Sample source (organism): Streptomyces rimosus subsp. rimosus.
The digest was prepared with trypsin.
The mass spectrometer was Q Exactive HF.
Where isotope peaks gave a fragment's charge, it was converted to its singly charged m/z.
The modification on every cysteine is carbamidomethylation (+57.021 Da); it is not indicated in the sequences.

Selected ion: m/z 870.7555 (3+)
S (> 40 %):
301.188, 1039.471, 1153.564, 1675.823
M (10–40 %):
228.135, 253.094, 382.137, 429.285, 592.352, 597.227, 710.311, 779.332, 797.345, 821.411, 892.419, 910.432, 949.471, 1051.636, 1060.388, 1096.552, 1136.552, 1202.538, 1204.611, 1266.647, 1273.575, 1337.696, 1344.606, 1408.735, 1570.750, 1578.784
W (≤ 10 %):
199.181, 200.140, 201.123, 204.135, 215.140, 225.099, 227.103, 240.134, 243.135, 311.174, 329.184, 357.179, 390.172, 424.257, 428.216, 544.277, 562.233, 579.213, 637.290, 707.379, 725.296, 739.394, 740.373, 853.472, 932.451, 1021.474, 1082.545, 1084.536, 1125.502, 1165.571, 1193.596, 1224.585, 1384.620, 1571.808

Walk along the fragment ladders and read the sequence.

Charge 3+ and m/z 870.7555 put the neutral mass of the precursor at 2609.245 Da.

y series, reading in from the C-terminus, initial value water plus a proton (19.018):
y2 204.135: +185.117 = a gap that may be G + K (this step gives no order)
y3 301.188: +97.053 = P
y4 429.285: +128.097 = K
y5 592.352: +163.067 = Y
y6 707.379: +115.027 = D
y7 821.411: +114.032 = N
y8 949.471: +128.060 = Q
y9 1096.552: +147.081 = F
y10 1153.564: +57.012 = G
y11 1266.647: +113.083 = L/I
y12 1337.696: +71.049 = A
y13 1408.735: +71.039 = A
y14 1571.808: +163.073 = Y
End of the y ladder to MH+: 1038.44 = residues not identified by this step

Take a proton (1.007) as the start and read the b series from the N-terminus:
b2 253.094: +252.087 = a gap that may be D + H (this step gives no order)
b3 382.137: +129.043 = E
b 597.227: +215.090 = a gap that may be N + T, or Q + S (this step gives no order)
b 710.311: +113.084 = L/I
b 797.345: +87.034 = S
b 910.432: +113.087 = L/I
b 1039.471: +129.039 = E
b 1202.538: +163.067 = Y
b 1273.575: +71.037 = A
b 1344.606: +71.031 = A

That gives {252.087}E{215.090}LSLEYAALGFQNDYKP{185.117}; these steps do not settle the rest. I and L are not distinguished.

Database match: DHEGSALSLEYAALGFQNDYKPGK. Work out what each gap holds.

DH accounts for the 252.087 gap (calc. 252.086).
GSA accounts for the 215.090 gap (calc. 215.091).
GK accounts for the 185.117 gap (calc. 185.116).
Total: 2609.240 Da calculated, 2609.245 Da from the precursor.

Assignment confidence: 98%
Fragment matches:
- 201.123: int. LS
- 204.135: y2
- 215.140: int. LE-CO
- 225.099: a2
- 243.135: int. LE
- 253.094: b2
- 301.188: y3
- 329.184: int. GSAL
- 382.137: b3
- 390.172: b8-H2O++
- 429.285: y4
- 579.213: b6-H2O
- 592.352: y5
- 597.227: b6
- 637.290: b12++
- 707.379: y6
- 710.311: b7
- 779.332: b8-H2O
- 797.345: b8
- 821.411: y7
- 892.419: b9-H2O
- 910.432: b9
- 932.451: y8-NH3
- 949.471: y8
- 1021.474: b10-H2O
- 1039.471: b10
- 1096.552: y9
- 1136.552: y10-NH3
- 1153.564: y10
- 1202.538: b11
- 1266.647: y11
- 1273.575: b12
- 1337.696: y12
- 1344.606: b13
- 1408.735: y13
- 1571.808: y14